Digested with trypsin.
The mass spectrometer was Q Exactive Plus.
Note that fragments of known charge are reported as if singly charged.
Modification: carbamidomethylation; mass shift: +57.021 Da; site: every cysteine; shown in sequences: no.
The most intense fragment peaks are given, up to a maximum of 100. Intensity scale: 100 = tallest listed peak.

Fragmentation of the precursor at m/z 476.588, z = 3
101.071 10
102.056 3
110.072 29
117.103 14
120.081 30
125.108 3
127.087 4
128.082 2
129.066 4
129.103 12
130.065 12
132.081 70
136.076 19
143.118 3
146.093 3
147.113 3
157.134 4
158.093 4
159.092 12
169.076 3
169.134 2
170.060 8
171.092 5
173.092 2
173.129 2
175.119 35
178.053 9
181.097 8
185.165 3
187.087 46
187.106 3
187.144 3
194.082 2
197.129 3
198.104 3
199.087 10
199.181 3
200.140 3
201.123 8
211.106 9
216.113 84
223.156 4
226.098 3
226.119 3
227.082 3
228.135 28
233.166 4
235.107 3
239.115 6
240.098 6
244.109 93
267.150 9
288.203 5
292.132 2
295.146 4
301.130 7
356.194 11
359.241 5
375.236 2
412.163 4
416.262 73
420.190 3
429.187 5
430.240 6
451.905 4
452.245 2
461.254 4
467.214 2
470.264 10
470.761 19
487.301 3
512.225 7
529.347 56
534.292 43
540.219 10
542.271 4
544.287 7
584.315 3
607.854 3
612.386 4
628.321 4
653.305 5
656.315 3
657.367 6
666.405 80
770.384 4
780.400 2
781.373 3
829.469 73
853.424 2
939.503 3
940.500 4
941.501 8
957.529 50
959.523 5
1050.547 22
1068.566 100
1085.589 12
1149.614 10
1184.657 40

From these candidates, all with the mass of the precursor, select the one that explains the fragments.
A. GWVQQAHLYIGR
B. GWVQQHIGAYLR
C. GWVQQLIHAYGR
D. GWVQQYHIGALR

Select D (GWVQQYHIGALR). Matched ions (b and y): 7 for A, 7 for B, 7 for C and 11 for D.

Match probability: 0.98
Ions assigned:
| m/z | ion |
|---|---|
| 101.07 | imm Q |
| 110.07 | imm H |
| 129.07 | GA internal |
| 136.08 | imm Y |
| 158.09 | y1-17 |
| 159.09 | imm W |
| 175.12 | y1 |
| 200.14 | VQ-28 internal |
| 216.11 | a2 |
| 226.10 | b2-18 |
| 228.14 | VQ internal |
| 244.11 | b2 |
| 288.20 | y2 |
| 292.13 | QY internal |
| 301.13 | YH internal |
| 356.19 | VQQ internal |
| 359.24 | y3 |
| 416.26 | y4 |
| 420.19 | QQY internal |
| 429.19 | QYH internal |
| 529.35 | y5 |
| 542.27 | WVQQ internal |
| 584.32 | y10-17(2+) |
| 666.41 | y6 |
| 829.47 | y7 |
| 940.50 | y8-17 |
| 957.53 | y8 |
| 1068.57 | y9-17 |
| 1085.59 | y9 |
| 1184.66 | y10 |